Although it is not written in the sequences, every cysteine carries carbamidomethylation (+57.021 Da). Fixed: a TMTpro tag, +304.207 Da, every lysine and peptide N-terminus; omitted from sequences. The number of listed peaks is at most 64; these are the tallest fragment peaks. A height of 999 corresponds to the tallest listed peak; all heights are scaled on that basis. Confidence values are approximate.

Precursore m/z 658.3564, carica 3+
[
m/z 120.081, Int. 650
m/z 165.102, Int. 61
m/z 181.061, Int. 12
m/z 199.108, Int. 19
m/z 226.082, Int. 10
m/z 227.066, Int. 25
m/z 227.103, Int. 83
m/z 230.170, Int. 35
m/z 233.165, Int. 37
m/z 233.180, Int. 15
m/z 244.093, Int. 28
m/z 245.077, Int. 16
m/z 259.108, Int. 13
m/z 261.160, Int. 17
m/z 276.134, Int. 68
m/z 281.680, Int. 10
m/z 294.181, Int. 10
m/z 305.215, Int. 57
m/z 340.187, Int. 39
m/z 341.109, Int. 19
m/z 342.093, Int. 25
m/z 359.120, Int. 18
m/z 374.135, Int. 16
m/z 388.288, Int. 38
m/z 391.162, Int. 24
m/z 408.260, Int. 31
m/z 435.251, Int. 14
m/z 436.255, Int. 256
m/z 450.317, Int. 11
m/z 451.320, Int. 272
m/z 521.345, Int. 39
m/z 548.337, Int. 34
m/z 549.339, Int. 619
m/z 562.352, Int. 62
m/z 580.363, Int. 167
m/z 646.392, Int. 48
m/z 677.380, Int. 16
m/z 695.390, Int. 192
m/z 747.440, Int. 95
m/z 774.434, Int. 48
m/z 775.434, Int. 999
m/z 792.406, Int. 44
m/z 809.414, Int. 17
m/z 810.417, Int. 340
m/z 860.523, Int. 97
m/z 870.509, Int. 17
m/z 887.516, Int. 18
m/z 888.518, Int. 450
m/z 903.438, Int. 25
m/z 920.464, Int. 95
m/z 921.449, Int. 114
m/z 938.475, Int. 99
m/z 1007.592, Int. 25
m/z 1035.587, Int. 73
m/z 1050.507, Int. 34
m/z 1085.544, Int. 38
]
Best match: MLPELFQDDEK (confidence 0.99)
Modifications: only the fixed ones
Precursor mass error: +0.1 ppm
Matched intensity: 92%
Bonds covered: 10 of 10
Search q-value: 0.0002
Marked peaks: 120.081 is immonium F, 199.108 is internal PE-28, 227.066 is internal DE-18, 227.103 is internal PE, 233.165 is internal LF-28, 244.093 is internal QD, 245.077 is internal DE, 261.160 is internal LF, 276.134 is internal FQ, 281.680 is y2-18^2, 305.215 is whole tag, 340.187 is internal LPE, 359.120 is internal QDD, 391.162 is internal FQD, 408.260 is a1, 436.255 is b1, 451.320 is y1, 521.345 is a2, 549.339 is b2, 562.352 is y2-18, 580.363 is y2, 646.392 is b3, 677.380 is y3-18, 695.390 is y3, 747.440 is a4, 775.434 is b4, 792.406 is y4-18, 810.417 is y4, 860.523 is a5, 870.509 is b5-18, 888.518 is b5, 920.464 is y5-18, 921.449 is y5-17, 938.475 is y5, 1007.592 is a6, 1035.587 is b6, 1085.544 is y6

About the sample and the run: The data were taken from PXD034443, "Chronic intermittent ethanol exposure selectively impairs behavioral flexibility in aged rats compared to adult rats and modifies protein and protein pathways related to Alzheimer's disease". Sample source (organism): Rattus norvegicus. Experimental condition: material: hippocampus; time: young adult (8 weeks old at start); tmt mix: ethanol gavage and water gavage rats; fraction: 2. The peptides result from digestion with trypsin. Instrument | Q Exactive HF.